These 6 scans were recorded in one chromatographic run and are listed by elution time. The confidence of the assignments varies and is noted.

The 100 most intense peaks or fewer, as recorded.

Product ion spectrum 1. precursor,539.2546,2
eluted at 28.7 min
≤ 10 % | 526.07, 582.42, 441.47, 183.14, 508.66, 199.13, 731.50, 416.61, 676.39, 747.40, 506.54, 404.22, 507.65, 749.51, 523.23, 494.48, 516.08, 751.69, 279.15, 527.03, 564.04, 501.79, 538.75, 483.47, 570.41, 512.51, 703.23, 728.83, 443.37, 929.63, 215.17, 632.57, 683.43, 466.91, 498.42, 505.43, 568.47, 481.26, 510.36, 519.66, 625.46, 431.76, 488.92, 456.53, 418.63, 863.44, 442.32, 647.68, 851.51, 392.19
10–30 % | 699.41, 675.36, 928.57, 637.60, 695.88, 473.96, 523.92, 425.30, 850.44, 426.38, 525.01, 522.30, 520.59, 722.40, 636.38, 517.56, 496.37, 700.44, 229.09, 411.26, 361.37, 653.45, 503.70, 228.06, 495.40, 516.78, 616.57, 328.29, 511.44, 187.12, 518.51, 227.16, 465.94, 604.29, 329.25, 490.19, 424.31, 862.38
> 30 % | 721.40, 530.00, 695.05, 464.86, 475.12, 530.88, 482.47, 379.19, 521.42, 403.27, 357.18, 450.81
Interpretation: no peptide assigned

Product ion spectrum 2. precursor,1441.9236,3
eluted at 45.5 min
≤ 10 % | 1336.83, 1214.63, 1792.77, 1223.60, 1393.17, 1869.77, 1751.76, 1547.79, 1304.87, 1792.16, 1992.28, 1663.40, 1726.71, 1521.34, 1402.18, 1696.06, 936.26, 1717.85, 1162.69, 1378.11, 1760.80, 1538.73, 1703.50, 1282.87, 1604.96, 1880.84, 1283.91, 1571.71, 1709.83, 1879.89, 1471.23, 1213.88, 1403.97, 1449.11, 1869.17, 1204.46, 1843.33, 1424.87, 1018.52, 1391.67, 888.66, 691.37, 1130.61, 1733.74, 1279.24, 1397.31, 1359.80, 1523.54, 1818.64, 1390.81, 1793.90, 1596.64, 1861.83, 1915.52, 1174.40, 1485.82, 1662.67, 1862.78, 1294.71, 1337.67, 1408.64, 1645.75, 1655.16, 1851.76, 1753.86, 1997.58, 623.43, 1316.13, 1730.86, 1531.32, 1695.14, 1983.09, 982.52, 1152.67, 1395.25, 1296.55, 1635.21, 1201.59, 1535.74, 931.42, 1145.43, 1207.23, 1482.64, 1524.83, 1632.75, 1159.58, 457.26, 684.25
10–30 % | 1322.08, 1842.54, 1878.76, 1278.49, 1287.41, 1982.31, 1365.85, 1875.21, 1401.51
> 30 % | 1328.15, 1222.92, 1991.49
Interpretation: DNIPEATMQDDEYEVEPSSSSHYQYN[+0.9840]GEGDEDDGLTTGK
Probability correct: 75%
Next best: another sequence or form, probability 25%
Marked peaks:
  691.37 y7
  1408.64 y14
  1571.71 y15
  1222.92 y23²⁺
  1287.41 y24²⁺
  1336.83 y25²⁺
  1401.51 y26²⁺
  1547.79 y28²⁺
  1662.67 y30²⁺
  1726.71 y31²⁺
  1792.16 y32²⁺
  1842.54 y33²⁺
  1991.49 y36²⁺
  1328.15 y36³⁺
  1365.85 y37³⁺
  1695.14 b30²⁺
  1875.21 b33²⁺
  1278.49 y24-H2O²⁺
  1982.31 y36-H2O²⁺
  1322.08 y36-H2O³⁺
  982.52 b9-H2O
  1733.74 b15-NH3
  1861.83 b16-H2O

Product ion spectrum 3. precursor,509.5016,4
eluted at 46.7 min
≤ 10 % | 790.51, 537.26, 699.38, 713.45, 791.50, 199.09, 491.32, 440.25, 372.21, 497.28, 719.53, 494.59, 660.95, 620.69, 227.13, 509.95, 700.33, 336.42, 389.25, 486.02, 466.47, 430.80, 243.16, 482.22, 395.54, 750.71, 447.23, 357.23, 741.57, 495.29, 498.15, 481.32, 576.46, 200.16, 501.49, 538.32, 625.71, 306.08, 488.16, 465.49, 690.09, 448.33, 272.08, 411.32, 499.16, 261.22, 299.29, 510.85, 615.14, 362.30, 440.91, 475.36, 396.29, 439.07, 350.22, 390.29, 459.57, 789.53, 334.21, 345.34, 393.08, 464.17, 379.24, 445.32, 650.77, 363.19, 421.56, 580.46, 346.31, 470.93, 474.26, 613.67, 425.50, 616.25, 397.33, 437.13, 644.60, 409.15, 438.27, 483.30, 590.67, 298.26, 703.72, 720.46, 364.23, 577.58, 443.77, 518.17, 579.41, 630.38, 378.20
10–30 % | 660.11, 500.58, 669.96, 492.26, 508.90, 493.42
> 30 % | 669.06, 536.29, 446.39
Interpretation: none found

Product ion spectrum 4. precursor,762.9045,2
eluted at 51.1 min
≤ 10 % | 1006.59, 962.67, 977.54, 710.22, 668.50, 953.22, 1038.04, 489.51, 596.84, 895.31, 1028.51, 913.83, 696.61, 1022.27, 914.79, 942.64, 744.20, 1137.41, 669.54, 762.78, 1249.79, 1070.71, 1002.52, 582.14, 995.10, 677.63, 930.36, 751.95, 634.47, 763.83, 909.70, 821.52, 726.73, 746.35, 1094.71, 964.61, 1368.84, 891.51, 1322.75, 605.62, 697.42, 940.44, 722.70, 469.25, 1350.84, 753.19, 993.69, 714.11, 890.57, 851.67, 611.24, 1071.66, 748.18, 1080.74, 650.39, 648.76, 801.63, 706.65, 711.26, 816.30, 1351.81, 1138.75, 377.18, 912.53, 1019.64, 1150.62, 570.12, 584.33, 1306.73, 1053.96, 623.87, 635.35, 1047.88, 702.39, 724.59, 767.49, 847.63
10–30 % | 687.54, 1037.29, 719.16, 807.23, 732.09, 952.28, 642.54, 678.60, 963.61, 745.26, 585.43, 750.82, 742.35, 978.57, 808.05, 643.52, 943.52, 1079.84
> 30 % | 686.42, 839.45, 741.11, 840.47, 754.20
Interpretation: unknown

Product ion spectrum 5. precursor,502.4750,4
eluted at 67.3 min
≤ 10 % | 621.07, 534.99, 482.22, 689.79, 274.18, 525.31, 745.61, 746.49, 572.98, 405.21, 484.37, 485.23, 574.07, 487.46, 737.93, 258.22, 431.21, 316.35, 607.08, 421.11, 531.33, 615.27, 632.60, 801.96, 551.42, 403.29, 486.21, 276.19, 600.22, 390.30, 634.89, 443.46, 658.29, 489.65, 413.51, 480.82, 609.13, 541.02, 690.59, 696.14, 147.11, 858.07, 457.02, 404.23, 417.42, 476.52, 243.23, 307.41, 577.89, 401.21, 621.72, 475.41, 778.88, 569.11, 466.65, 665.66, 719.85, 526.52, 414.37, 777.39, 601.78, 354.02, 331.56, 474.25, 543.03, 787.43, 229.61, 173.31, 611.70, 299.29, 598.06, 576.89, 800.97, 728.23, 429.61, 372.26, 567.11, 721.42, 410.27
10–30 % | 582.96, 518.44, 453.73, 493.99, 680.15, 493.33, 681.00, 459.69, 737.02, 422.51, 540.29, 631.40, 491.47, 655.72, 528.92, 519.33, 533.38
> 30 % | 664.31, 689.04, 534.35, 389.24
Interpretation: no reliable match

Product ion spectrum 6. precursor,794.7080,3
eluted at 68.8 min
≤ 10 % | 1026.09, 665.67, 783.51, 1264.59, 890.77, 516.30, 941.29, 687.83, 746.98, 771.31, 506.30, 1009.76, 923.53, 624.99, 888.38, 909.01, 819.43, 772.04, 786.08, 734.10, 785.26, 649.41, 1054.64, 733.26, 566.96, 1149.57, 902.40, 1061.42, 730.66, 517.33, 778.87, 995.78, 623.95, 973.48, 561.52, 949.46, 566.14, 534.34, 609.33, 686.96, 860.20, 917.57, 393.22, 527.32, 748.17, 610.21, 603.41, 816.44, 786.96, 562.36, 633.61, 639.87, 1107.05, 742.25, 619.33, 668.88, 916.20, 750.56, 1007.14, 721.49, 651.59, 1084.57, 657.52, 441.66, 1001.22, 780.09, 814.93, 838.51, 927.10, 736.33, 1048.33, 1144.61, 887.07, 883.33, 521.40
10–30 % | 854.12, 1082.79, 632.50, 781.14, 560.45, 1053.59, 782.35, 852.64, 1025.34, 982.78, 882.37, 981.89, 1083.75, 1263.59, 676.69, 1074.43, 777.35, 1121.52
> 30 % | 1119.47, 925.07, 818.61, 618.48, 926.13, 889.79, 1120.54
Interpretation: no peptide assigned

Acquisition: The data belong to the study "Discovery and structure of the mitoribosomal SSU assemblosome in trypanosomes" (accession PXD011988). The sample was obtained from Trypanosoma brucei brucei TREU927. Conditions of this sample: strain: TREU927; material: affinity-purified mitoribosomal small subunit assembly intermediate. The digest was prepared with trypsin. MS instrument: LTQ Orbitrap Elite. Expect fragment mass errors of up to 0.5 m/z.